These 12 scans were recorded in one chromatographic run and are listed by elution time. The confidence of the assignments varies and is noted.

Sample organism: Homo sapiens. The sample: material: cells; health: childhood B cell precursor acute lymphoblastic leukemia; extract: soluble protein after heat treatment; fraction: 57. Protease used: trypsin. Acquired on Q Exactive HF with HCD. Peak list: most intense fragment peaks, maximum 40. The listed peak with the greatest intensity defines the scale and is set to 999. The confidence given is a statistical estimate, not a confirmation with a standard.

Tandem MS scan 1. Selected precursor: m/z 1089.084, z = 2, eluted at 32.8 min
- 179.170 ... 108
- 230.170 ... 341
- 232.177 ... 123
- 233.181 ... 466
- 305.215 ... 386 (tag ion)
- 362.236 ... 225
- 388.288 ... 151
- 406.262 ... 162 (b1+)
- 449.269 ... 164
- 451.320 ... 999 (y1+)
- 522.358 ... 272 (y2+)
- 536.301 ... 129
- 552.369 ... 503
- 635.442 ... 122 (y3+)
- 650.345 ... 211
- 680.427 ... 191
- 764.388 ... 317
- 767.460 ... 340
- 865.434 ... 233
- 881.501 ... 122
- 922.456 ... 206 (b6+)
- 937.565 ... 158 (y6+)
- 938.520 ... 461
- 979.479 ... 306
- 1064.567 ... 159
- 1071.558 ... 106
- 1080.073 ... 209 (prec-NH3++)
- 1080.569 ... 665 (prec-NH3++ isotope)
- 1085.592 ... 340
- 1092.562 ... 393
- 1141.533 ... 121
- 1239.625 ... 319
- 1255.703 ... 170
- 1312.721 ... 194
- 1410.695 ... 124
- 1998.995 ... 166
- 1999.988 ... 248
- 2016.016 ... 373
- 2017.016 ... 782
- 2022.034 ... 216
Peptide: (tmtpro)-TSSNNNSMVSNTLAK(tmtpro) as its M+1 isotope, 0.90

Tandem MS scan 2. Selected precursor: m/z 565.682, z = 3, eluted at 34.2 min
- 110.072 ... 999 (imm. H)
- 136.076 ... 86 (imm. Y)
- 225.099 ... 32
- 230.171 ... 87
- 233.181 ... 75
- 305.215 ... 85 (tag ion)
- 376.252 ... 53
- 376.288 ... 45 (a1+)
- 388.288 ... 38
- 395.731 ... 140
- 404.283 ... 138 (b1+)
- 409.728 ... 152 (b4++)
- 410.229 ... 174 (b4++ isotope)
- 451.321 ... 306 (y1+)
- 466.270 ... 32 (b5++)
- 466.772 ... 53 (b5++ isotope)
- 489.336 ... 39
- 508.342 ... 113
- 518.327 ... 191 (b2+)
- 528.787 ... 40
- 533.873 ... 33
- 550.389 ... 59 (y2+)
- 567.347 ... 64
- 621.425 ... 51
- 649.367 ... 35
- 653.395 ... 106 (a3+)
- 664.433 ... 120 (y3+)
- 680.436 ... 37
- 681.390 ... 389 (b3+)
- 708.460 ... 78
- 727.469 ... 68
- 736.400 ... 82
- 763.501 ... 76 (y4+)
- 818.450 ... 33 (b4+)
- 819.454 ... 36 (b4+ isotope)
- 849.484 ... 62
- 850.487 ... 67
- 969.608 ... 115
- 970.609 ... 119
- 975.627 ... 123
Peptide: (tmtpro)-VNYHLVNVK(tmtpro) as its M+1 isotope, 0.99

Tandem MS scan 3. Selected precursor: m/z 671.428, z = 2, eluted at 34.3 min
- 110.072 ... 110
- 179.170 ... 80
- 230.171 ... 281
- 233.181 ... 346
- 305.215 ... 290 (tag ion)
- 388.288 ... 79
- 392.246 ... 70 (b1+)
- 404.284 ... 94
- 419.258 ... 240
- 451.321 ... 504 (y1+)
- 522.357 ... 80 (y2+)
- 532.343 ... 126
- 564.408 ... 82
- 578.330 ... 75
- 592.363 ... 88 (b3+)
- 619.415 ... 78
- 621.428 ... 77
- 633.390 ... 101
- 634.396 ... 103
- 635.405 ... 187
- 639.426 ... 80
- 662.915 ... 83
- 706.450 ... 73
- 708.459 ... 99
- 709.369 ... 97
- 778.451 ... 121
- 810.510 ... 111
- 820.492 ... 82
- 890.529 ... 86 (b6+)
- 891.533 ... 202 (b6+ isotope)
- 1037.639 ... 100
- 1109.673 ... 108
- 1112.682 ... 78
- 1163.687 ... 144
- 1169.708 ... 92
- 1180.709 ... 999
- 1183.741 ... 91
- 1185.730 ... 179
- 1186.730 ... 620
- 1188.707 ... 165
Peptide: (tmtpro)-SSLLNAK(tmtpro) as its M+1 isotope, 0.60 / (tmtpro)-NLTSIGK(tmtpro) as its M+1 isotope, 0.20
The evidence is split between these peptides.

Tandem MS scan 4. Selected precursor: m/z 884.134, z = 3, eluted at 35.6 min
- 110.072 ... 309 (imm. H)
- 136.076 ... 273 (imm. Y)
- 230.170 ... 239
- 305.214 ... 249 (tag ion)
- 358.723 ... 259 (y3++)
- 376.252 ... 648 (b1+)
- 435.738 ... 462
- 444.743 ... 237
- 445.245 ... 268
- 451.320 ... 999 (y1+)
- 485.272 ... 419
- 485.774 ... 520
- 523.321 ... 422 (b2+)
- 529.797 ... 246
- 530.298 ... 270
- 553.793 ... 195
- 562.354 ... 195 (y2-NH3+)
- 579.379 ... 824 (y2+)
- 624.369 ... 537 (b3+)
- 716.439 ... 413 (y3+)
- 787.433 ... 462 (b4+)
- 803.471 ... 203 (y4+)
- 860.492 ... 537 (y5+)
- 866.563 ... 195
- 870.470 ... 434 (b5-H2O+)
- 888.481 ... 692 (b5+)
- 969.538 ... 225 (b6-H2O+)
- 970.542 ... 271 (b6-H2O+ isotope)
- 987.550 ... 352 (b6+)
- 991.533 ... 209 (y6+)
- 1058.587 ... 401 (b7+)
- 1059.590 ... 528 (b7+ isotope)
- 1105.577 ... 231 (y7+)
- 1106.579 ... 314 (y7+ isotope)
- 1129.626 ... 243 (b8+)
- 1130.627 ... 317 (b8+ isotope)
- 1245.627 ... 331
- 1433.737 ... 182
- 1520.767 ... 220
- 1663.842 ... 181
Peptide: (tmtpro)-AFTYTVAASGGGGVNMGSHQK(tmtpro) as its M+2 isotope, 0.99

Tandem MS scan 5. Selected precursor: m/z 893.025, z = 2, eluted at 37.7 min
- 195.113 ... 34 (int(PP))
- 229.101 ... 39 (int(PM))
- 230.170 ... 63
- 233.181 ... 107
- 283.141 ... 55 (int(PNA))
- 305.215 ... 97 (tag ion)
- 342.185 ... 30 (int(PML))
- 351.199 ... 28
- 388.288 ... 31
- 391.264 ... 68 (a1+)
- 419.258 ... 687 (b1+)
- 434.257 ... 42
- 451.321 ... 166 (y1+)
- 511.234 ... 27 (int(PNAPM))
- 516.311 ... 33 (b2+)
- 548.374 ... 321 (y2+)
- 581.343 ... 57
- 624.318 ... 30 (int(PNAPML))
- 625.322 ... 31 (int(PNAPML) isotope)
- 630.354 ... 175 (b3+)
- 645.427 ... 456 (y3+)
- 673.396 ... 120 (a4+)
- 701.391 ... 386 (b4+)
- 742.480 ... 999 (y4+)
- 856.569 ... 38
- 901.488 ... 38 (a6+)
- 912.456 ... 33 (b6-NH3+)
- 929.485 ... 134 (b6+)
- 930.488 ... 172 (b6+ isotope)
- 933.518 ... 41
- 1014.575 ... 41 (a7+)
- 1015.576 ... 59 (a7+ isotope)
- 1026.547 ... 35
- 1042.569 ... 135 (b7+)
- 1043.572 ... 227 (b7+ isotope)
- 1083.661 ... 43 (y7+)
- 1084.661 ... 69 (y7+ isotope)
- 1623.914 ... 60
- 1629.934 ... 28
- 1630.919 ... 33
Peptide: (tmtpro)-NPNAPMLPPPK(tmtpro) as its M+1 isotope, 0.99

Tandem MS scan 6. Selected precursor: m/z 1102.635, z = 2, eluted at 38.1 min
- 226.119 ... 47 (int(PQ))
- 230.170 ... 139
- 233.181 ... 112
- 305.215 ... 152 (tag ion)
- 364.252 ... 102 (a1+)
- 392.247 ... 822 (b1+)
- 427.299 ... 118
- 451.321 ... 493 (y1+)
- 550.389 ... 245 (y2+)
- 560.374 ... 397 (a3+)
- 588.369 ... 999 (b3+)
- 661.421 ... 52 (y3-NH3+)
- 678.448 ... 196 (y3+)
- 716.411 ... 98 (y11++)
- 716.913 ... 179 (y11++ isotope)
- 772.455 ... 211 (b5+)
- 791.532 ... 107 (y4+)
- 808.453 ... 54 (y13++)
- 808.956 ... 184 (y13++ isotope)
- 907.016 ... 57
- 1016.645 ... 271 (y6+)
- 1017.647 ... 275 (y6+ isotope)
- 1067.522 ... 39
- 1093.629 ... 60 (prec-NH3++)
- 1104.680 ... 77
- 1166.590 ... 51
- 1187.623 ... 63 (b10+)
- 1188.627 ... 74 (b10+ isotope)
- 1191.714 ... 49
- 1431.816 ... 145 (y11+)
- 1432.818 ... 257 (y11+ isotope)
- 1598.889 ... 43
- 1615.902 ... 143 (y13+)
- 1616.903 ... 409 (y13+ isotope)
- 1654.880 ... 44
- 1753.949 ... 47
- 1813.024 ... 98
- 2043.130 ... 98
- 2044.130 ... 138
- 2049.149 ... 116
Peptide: (tmtpro)-SPVPSPGSSSPQLQVK(tmtpro) as its M+1 isotope, 0.99

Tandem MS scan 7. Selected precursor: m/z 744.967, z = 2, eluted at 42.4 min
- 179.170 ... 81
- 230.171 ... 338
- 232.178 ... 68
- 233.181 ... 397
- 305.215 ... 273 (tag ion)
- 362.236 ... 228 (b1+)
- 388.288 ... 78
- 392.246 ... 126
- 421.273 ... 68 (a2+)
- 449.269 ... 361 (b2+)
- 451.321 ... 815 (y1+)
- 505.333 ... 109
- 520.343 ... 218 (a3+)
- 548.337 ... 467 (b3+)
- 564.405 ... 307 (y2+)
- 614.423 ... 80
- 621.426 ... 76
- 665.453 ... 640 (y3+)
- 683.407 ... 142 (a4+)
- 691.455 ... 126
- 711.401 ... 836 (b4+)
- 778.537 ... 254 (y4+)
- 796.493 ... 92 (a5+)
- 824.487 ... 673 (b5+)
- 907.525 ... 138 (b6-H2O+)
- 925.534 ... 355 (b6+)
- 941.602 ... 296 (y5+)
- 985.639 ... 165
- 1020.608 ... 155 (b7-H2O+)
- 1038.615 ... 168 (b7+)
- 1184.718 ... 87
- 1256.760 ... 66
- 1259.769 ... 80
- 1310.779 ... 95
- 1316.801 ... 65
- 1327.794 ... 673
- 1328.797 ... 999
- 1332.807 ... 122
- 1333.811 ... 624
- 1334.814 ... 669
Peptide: (tmtpro)-GSVYITLK(tmtpro), 0.99

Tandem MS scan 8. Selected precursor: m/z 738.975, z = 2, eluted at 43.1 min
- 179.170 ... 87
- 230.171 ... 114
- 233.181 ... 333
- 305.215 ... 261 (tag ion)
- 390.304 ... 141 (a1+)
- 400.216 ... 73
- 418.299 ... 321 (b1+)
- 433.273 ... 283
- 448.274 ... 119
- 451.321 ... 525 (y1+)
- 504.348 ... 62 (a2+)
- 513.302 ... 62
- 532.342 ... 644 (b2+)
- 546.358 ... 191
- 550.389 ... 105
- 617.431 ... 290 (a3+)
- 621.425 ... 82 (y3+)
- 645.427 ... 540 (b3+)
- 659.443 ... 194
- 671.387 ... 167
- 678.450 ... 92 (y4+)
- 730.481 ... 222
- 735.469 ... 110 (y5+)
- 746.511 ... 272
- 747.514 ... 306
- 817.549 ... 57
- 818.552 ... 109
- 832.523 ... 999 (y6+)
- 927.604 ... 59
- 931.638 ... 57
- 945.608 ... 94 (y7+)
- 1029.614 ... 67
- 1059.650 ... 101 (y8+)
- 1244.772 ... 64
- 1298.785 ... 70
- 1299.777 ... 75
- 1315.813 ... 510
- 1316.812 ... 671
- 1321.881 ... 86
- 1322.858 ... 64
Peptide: (tmtpro)-LNLPGGGLK(tmtpro), 0.99

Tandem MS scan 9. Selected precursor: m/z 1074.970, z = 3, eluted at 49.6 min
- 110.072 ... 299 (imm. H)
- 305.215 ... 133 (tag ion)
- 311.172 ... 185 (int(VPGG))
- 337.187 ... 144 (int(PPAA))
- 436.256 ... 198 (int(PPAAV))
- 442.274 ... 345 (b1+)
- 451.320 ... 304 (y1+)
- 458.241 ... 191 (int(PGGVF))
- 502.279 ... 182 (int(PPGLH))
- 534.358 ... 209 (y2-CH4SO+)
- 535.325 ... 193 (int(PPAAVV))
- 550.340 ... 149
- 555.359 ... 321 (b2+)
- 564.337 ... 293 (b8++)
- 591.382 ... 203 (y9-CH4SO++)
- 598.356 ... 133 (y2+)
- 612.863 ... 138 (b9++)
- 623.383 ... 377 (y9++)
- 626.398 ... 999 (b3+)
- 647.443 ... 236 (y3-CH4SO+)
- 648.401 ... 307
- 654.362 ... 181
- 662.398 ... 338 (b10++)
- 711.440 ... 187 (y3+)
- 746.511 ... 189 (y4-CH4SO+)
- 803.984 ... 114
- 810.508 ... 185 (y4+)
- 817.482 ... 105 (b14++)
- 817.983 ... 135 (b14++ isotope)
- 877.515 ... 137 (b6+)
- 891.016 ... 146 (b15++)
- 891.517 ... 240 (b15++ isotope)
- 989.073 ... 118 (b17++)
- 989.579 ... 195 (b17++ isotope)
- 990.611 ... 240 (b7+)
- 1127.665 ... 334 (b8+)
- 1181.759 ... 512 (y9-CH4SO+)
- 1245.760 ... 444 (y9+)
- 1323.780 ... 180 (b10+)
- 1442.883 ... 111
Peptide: (tmtpro)-HLAPPGLHPVPGGVFPVPPAAVVLM(ox)K(tmtpro) as its M+1 isotope, 0.99

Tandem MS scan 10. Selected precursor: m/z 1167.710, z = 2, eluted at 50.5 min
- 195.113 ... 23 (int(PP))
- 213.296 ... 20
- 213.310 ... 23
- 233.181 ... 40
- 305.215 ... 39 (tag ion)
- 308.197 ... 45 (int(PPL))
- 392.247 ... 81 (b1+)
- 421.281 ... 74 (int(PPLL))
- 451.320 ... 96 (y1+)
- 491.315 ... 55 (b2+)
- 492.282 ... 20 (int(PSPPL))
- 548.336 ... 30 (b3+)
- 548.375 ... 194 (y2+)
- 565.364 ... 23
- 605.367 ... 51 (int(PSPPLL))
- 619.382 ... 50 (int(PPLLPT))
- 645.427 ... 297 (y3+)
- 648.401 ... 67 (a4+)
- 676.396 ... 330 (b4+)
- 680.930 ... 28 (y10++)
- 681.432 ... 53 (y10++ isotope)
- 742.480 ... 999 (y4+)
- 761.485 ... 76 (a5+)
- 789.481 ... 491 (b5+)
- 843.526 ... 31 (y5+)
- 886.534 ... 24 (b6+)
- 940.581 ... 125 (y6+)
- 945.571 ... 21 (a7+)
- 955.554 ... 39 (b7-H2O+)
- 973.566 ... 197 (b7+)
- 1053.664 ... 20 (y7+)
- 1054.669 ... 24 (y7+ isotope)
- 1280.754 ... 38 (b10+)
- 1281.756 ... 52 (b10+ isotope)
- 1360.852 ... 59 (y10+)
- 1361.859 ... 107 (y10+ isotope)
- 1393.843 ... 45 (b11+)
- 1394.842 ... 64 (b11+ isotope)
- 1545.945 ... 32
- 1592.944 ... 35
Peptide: (tmtpro)-SVGQLPSPPLLPTPPPK(tmtpro) as its M+1 isotope, 0.99

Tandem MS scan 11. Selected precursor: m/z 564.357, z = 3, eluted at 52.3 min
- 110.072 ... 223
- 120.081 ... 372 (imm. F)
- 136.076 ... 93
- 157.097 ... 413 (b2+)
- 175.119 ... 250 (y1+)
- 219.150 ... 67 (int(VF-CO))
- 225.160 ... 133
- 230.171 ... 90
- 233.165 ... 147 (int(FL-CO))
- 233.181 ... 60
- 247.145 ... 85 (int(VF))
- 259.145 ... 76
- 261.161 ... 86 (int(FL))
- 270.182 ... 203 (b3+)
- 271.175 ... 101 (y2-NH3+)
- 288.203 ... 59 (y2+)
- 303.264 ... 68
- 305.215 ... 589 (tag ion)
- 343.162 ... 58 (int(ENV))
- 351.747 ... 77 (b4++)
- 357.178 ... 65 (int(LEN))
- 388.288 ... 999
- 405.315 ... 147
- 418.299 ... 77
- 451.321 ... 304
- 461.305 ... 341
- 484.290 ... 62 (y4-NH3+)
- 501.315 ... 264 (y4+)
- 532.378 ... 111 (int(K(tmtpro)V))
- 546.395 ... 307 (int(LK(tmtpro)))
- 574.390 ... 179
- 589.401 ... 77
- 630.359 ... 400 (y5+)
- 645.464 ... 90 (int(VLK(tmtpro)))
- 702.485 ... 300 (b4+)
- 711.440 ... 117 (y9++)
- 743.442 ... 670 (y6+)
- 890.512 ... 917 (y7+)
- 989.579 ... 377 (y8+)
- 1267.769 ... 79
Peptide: GVLK(tmtpro)VFLENVIR, 0.99

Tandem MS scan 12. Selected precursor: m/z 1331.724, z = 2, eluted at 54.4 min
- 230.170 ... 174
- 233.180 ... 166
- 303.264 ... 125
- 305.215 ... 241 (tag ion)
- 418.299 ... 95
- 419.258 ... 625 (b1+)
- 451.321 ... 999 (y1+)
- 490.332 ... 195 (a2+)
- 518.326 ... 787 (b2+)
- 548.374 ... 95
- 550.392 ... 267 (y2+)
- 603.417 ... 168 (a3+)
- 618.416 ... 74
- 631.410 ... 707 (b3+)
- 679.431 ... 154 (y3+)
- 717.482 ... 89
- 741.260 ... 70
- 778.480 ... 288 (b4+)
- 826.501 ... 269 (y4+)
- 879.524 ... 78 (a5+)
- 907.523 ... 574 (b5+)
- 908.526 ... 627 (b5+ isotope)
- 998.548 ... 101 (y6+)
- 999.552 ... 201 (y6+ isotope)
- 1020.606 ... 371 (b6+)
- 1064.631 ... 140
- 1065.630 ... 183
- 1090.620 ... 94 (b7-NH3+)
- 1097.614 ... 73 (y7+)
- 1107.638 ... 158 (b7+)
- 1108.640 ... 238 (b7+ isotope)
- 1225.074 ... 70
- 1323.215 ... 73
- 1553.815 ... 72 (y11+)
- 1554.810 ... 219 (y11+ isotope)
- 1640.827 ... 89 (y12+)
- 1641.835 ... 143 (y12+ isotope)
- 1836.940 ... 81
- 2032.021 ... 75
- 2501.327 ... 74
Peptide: (tmtpro)-NVIFEISPTEEVGDFEVK(tmtpro) as its M+2 isotope, 0.99